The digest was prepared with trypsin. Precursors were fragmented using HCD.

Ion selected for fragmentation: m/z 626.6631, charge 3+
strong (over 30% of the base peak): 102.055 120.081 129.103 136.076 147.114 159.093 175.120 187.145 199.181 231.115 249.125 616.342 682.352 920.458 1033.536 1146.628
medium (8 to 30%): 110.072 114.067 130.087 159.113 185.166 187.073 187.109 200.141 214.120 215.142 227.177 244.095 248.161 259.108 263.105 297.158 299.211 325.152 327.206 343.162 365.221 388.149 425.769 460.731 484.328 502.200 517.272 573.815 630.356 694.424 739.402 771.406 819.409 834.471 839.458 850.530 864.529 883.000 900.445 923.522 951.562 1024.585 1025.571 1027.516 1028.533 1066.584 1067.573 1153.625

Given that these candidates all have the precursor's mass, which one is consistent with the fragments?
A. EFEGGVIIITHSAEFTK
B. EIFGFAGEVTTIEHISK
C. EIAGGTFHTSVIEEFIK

A, EFEGGVIIITHSAEFTK.

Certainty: 0.99
Assigned peaks: 102.055 -> a1, 110.072 -> imm. H, 120.081 -> imm. F, 129.103 -> y1-H2O, 130.087 -> y1-NH3, 147.114 -> y1, 214.120 -> int GGV, 244.095 -> int EGG, 248.161 -> y2, 249.125 -> a2, 259.108 -> b2-H2O, 327.206 -> int GGVI, 343.162 -> int EGGV, 388.149 -> b3-H2O, 460.731 -> y8++, 502.200 -> b5-H2O, 517.272 -> y9++, 573.815 -> y10++, 630.356 -> y11++, 682.352 -> y6, 819.409 -> y7, 920.458 -> y8, 1033.536 -> y9, 1146.628 -> y10